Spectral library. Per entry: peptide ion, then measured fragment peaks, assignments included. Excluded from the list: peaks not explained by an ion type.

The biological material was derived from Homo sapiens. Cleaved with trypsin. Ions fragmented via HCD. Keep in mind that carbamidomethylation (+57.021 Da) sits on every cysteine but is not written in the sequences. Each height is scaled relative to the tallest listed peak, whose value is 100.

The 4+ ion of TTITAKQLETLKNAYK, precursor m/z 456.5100
m/z 129.10 (I=100) = y1-H2O
m/z 130.09 (I=85) = y1-NH3
m/z 136.08 (I=26) = Y immonium
m/z 147.11 (I=37) = y1
m/z 175.11 (I=49) = a2
m/z 185.09 (I=15) = b2-H2O
m/z 187.14 (I=78) = internal TI-CO
m/z 197.13 (I=9) = internal TI-H2O
m/z 200.14 (I=5) = internal AK
m/z 203.10 (I=38) = b2
m/z 215.14 (I=27) = internal TI
m/z 310.18 (I=11) = y2
m/z 381.21 (I=9) = y3
m/z 477.24 (I=7) = y4-H2O
m/z 495.26 (I=28) = y4
m/z 499.29 (I=7) = internal KQLE
m/z 503.29 (I=53) = y13(3+)
m/z 540.98 (I=70) = y14(3+)
m/z 574.67 (I=15) = y15(3+)
m/z 595.83 (I=11) = y10-NH3(2+)
m/z 604.34 (I=29) = y10(2+)
m/z 623.36 (I=27) = y5
m/z 668.38 (I=30) = y11(2+)
m/z 703.91 (I=31) = y12(2+)
m/z 704.40 (I=36) = y12(2+) 13C
m/z 754.43 (I=100) = y13(2+)
m/z 1079.61 (I=13) = y9
Confidence: strong, 90%

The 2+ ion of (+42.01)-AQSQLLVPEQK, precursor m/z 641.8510
m/z 101.07 (I=13) = Q immonium
m/z 102.05 (I=16) = E immonium
m/z 129.10 (I=36) = y1-H2O
m/z 130.09 (I=31) = y1-NH3
m/z 147.11 (I=58) = y1
m/z 214.12 (I=13) = a2
m/z 224.10 (I=14) = b2-H2O
m/z 242.11 (I=24) = b2
m/z 258.15 (I=15) = y2-NH3
m/z 275.17 (I=18) = y2
m/z 329.18 (I=10) = internal SQL
m/z 355.16 (I=16) = internal PEQ
m/z 404.22 (I=10) = y3
m/z 439.20 (I=11) = b4-H2O
m/z 457.21 (I=12) = b4
m/z 501.27 (I=100) = y4
m/z 570.29 (I=31) = b5
m/z 600.33 (I=21) = y5
Confidence: very strong, 99%

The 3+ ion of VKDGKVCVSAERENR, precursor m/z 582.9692
m/z 175.12 (I=4) = y1
m/z 211.15 (I=1) = b2-NH3
m/z 228.17 (I=8) = b2
m/z 244.13 (I=1) = internal KD
m/z 289.16 (I=9) = y2
m/z 343.20 (I=6) = b3
m/z 468.91 (I=3) = y12(3+)
m/z 480.75 (I=1) = y8(2+)
m/z 507.25 (I=10) = y13(3+)
m/z 549.95 (I=17) = y14(3+)
m/z 560.76 (I=4) = y9(2+)
m/z 576.96 (I=8) = prec-H2O(3+)
m/z 610.30 (I=8) = y10(2+)
m/z 674.34 (I=4) = y11(2+)
m/z 694.34 (I=3) = y12-NH3(2+)
m/z 702.85 (I=42) = y12(2+)
m/z 751.36 (I=8) = y13-H2O(2+)
m/z 751.86 (I=16) = y13-NH3(2+)
m/z 760.37 (I=100) = y13(2+)
m/z 815.90 (I=1) = y14-NH3(2+)
m/z 824.42 (I=4) = y14(2+)
m/z 824.91 (I=4) = y14(2+) 13C
m/z 1103.48 (I=1) = y9-NH3
Confidence: very strong, 99%

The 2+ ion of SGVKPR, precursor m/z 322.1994
m/z 117.07 (I=8) = a2
m/z 145.06 (I=15) = b2
m/z 175.12 (I=27) = y1
m/z 228.17 (I=3) = internal VK
m/z 244.13 (I=3) = b3
m/z 250.17 (I=15) = y4(2+)
m/z 255.14 (I=5) = y2-NH3
m/z 272.17 (I=68) = y2
m/z 278.68 (I=60) = y5(2+)
m/z 313.19 (I=11) = prec-H2O(2+)
m/z 400.27 (I=100) = y3
m/z 499.34 (I=41) = y4
m/z 556.36 (I=19) = y5
Confidence: very strong, 98%